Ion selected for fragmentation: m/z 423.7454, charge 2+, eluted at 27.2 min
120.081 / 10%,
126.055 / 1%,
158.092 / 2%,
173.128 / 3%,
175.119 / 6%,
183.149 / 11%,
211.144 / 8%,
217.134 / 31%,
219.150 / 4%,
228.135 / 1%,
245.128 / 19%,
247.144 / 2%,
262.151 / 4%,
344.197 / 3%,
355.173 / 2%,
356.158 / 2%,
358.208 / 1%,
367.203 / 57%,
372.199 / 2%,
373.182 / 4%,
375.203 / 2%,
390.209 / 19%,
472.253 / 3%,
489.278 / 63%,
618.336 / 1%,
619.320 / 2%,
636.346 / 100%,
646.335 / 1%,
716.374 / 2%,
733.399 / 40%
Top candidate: LPFVQSR, probability 99%
Calculated mass: 845.4759 Da
Matched intensity: 98%
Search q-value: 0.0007
Protein: Magnesium-transporting ATPase, P-type 1 (mgtA, Q180M0)
Species: Clostridioides difficile
Neutral mass: 845.476 Da
Order taken from the database: none
Identified fragments: 175.119: y1; 262.151: y2; 390.209: y3; 489.278: y4; 636.346: y5; 733.399: y6; 367.203: y6^2; 211.144: b2; 358.208: b3; 158.092: y1-17; 372.199: y3-18; 373.182: y3-17; 472.253: y4-17; 618.336: y5-18; 619.320: y5-17; 716.374: y6-17; 183.149: a2; 217.134: internal PF-28; 219.150: internal FV-28; 228.135: internal VQ; 245.128: internal PF; 247.144: internal FV; 344.197: internal PFV; 375.203: internal FVQ; 120.081: imm. F

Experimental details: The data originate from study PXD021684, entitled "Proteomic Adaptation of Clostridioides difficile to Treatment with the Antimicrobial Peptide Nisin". Sample origin: Clostridioides difficile 630. Protein digestion was performed with trypsin. The spectra were recorded with HCD fragmentation.